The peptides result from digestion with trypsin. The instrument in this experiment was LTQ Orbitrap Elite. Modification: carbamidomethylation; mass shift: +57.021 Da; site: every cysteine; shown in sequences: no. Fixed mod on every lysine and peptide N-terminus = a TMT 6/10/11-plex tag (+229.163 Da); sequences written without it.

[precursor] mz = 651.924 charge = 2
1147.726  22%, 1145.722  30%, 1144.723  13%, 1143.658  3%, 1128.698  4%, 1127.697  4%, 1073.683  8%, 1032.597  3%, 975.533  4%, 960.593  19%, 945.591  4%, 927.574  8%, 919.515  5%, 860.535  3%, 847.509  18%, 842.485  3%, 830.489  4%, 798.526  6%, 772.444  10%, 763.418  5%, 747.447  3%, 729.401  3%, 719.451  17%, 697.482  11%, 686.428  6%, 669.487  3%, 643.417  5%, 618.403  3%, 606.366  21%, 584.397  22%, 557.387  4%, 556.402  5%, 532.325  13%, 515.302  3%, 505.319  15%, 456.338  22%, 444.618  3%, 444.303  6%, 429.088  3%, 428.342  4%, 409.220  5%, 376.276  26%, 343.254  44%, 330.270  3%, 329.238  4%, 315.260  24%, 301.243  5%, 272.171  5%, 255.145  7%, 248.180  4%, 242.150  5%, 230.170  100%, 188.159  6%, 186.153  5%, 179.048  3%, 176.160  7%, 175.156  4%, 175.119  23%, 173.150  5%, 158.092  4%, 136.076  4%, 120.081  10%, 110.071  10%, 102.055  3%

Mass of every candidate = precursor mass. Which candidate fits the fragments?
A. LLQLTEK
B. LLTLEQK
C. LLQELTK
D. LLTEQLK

It's A: LLQLTEK. b and y ions matched: 12 for A, 7 for B, 8 for C and 8 for D.

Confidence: 0.99
Fragment annotation:
  102.055 imm(E)
  230.170 intact tag
  242.150 internal LQ
  315.260 a1
  343.254 b1
  376.276 y1
  428.342 a2
  456.338 b2
  505.319 y2
  556.402 a3
  584.397 b3
  606.366 y3
  669.487 a4
  697.482 b4
  719.451 y4
  798.526 b5
  830.489 y5-NH3
  847.509 y5
  927.574 b6
  960.593 y6